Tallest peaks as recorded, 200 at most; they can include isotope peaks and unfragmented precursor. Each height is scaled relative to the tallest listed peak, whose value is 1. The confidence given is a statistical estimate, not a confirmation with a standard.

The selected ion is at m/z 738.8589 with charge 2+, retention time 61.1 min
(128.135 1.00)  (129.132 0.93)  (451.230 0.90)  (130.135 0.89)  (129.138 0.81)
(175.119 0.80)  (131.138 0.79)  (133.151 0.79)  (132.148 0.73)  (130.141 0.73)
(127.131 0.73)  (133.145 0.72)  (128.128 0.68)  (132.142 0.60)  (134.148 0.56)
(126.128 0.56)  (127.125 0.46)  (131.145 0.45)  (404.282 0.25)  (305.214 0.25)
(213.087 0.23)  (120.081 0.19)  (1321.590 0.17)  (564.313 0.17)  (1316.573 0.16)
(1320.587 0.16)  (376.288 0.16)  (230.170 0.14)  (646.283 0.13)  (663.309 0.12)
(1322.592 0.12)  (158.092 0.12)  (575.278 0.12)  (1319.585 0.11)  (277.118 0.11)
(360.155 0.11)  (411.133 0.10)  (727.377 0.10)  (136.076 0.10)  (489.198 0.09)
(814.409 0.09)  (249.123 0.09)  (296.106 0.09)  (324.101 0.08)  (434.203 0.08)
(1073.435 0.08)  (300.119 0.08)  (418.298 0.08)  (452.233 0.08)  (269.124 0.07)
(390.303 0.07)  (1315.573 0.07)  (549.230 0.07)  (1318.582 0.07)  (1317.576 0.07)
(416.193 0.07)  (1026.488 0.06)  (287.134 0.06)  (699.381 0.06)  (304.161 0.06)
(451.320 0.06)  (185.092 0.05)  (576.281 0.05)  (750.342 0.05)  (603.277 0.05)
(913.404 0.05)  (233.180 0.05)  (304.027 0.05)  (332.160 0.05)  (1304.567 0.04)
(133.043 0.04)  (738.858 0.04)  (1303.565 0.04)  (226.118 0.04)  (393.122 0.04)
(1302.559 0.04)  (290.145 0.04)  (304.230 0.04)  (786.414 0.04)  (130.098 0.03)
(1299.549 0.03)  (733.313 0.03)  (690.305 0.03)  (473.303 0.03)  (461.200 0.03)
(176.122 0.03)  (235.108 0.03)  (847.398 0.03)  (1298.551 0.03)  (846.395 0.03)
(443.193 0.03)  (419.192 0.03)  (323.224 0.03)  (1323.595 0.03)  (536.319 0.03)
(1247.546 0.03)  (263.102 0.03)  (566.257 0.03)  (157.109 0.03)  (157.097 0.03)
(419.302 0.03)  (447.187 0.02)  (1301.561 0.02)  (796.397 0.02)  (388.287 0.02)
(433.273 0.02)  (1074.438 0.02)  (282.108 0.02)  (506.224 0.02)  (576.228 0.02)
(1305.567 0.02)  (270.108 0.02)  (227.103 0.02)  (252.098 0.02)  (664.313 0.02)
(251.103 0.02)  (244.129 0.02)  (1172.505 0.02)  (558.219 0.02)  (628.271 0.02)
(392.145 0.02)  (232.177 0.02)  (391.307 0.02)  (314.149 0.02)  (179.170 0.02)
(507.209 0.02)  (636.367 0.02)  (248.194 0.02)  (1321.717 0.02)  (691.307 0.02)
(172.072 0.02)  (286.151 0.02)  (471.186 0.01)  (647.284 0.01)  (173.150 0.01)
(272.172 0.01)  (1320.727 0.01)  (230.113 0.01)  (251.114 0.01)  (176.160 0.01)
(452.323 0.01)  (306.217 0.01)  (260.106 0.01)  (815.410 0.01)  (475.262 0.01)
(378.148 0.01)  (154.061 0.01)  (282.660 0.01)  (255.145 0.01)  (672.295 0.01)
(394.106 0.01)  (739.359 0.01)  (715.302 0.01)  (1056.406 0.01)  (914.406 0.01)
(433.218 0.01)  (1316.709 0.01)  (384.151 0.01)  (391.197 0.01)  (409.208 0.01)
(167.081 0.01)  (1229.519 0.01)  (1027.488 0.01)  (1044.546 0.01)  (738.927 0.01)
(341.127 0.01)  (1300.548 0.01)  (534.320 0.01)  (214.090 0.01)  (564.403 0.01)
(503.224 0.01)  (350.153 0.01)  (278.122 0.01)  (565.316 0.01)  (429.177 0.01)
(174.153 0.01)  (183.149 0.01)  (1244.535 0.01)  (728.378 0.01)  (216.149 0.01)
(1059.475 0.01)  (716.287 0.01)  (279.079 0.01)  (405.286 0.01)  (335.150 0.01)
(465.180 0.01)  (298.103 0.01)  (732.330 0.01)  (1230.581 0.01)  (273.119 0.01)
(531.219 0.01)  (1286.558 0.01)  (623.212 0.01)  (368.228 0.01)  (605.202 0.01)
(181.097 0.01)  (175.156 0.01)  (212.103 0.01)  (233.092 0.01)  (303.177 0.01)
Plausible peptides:
1. (tmtpro)-VC(cam)YSPDFER, probability 0.99
Modified residues: a TMTpro tag on the N-terminus and carbamidomethylation on C2
Chemical formula: C59[13C]7H98N14[15N]2O20S
Monoisotopic mass: 1475.7040 Da
Mass error: -0.5 ppm
Share of listed intensity explained: 83%
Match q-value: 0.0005
Peptide ends: one end was not made by the enzyme
Order not shown by the fragments: none
Fragment annotation:
reporter ion 128.135
reporter ion 129.132
y3 451.230
reporter ion 130.135
reporter ion 129.138
y1 175.119
reporter ion 131.138
reporter ion 133.151
reporter ion 132.148
reporter ion 130.141
reporter ion 127.131
reporter ion 133.145
reporter ion 128.128
reporter ion 132.142
reporter ion 134.148
reporter ion 126.128
reporter ion 127.125
reporter ion 131.145
b1 404.282
tag ion 305.214
int. PD 213.087
F immonium 120.081
b2 564.313
a1 376.288
y5-NH3 646.283
y5 663.309
y1-NH3 158.092
int. FE 277.118
int. PDF 360.155
int. C(cam)YS 411.133
b3 727.377
Y immonium 136.076
int. PDFE 489.198
b4 814.409
int. FE-CO 249.123
int. C(cam)Y-CO 296.106
int. C(cam)Y 324.101
y3-NH3 434.203
y8 1073.435
int. SPD 300.119
y3 isotope 452.233
y4-NH3 549.230
b6 1026.488
y2-NH3 287.134
a3 699.381
y2 304.161
int. SP 185.092
y6 750.342
y7 913.404
y5 2+ 332.160
C(cam) immonium 133.043
precursor 2+ 738.858
int. C(cam)YS-H2O 393.122
a4 786.414
y6-NH3 733.313
y1 isotope 176.122
int. DF-CO 235.108
a2 536.319
int. DF 263.102
y4 566.257
y1-H2O 157.109
int. SP-CO 157.097
int. SPDF 447.187
b4-H2O 796.397
y8 isotope 1074.438
int. SPD-H2O 282.108
y5 isotope 664.313
int. YS 251.103
int. DFE 392.145
y2-H2O 286.151
y5-NH3 isotope 647.284
tag ion isotope 306.217
b4 isotope 815.410
precursor 2+ isotope 739.359
y8-NH3 1056.406
y7 isotope 914.406
y3-H2O 433.218
int. SP-H2O 167.081
b6 isotope 1027.488
int. PD isotope 214.090
int. FE isotope 278.122
b2 isotope 565.316
b3 isotope 728.378
b1 isotope 405.286
y6-H2O 732.330
int. YS-H2O 233.092

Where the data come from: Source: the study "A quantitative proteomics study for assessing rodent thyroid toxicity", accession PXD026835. Sample source (organism): Rattus norvegicus. Male Wistar rats were fed the direct thyroid toxicant propylthiouracil or the indirect toxicant phenytoin at two doses for 2 or 4 weeks, or 4 weeks plus 2 weeks recovery, with vehicle-diet controls, to study thyroid toxicity by multi-omics. Liver and thyroid proteomes were measured in TMTpro 16-plex mixes, each combining treatment groups, controls and a pooled reference. The runs here are the two fractions of one liver TMT mix. Protease for the digest: trypsin. Fragmentation was carried out by HCD, with Q Exactive HF as the instrument.